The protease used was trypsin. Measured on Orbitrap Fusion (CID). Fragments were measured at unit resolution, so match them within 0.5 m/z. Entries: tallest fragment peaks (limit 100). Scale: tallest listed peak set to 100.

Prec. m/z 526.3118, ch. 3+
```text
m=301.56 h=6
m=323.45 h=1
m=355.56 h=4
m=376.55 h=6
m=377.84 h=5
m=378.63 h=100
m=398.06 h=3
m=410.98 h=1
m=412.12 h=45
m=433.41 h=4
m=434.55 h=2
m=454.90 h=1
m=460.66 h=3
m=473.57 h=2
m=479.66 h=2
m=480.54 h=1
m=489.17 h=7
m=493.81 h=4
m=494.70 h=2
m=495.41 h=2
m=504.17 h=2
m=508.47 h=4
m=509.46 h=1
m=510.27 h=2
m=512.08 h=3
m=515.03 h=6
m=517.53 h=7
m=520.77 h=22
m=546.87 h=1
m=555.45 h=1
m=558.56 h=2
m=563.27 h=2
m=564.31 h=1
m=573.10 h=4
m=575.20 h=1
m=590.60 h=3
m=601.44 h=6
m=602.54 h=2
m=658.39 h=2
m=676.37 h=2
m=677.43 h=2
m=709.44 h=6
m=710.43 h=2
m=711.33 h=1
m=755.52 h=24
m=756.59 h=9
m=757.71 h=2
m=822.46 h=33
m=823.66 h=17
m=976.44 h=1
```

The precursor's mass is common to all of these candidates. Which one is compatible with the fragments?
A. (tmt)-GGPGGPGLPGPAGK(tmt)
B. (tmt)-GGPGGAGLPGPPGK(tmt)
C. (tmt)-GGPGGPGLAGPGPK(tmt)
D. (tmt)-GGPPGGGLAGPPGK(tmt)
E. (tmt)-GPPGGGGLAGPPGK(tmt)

Answer: A
A count of matched b and y ions gives 14 for A, 4 for B, 9 for C, 8 for D and 8 for E.

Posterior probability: 99%
Matched peaks: 378.63 y6++; 412.12 b8++; 433.41 y2+; 512.08 y9++; 520.77 precursor-H2O+++; 573.10 b12++; 601.44 y4+; 602.54 y4+ iso1; 658.39 y5+; 709.44 b7+; 710.43 b7+ iso1; 755.52 y6+; 756.59 y6+ iso1; 822.46 b8+; 823.66 b8+ iso1